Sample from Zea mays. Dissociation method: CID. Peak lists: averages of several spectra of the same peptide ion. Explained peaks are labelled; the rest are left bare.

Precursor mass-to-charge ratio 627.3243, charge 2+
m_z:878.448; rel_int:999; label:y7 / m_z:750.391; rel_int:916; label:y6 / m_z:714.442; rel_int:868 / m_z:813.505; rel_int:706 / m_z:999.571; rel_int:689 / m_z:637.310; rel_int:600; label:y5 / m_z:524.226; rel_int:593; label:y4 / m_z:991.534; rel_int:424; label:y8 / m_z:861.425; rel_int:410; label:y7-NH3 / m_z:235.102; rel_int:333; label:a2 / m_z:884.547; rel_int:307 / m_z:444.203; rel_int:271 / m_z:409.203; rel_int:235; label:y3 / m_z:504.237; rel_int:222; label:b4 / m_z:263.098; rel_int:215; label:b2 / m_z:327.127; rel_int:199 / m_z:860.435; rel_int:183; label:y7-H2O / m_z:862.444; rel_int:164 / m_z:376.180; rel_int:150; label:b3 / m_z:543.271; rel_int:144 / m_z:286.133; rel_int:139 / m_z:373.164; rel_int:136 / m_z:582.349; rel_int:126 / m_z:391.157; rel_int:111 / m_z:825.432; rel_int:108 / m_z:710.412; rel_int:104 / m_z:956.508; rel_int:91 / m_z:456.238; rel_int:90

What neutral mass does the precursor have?
1252.634 Da, where the mass equals 2 times (m/z − 1.00728).

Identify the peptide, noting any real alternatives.
DFLQIIDFDK 0.99

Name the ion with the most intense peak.
m/z 878.448 corresponds to y7, i.e. the last 7 residues (QIIDFDK), charge 1+.